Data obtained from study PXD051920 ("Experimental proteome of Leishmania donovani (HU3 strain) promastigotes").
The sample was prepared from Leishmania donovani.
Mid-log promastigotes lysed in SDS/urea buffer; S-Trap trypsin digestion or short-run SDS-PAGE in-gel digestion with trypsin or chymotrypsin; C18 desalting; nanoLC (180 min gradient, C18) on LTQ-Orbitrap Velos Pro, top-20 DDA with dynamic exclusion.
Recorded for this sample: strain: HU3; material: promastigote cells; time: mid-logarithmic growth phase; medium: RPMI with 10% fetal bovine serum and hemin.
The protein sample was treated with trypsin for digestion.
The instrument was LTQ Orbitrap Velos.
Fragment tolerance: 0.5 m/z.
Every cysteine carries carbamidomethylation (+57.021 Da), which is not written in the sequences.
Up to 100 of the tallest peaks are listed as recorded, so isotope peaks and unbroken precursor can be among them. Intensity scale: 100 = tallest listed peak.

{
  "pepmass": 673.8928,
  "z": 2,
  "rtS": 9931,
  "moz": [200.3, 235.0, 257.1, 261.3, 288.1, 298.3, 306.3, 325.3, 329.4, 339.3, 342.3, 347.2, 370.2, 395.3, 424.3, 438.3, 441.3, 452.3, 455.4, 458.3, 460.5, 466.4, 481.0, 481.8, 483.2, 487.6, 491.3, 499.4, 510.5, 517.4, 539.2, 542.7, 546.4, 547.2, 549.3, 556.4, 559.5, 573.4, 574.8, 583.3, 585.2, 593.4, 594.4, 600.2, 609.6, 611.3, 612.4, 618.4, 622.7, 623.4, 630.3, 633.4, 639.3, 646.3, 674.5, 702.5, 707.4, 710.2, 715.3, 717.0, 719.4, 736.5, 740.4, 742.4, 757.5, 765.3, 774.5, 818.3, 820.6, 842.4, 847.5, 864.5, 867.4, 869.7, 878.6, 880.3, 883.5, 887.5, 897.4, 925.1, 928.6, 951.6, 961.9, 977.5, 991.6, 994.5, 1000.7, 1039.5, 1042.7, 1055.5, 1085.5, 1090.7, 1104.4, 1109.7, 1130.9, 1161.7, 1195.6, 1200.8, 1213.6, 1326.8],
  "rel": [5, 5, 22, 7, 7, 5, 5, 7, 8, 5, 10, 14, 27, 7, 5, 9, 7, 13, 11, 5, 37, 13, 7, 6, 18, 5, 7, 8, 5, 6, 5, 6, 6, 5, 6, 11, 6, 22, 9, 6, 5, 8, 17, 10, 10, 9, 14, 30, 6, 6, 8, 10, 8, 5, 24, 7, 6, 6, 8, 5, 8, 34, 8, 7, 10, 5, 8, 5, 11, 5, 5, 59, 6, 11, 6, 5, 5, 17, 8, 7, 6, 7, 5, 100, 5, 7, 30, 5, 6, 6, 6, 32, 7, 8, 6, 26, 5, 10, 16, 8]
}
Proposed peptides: {"GQAILQYLLEAK": "99%"}
Mods: none | Formula: C62H103N15O18 | Calculated mass: 1345.7606 Da | Neutral mass: 1345.771 Da
Fragment assignments: 347.2: y3, 460.5: y4, 573.4: y5, 736.5: y6, 864.5: y7, 977.5: y8, 1090.7: y9, 1161.7: y10, 257.1: b3, 370.2: b4, 483.2: b5, 611.3: b6, 774.5: b7, 887.5: b8, 1000.7: b9, 1200.8: b11, 556.4: y5-NH3, 719.4: y6-NH3, 847.5: y7-NH3, 466.4: b5-NH3, 593.4: b6-H2O, 594.4: b6-NH3, 342.3: a4, 455.4: a5, 583.3: a6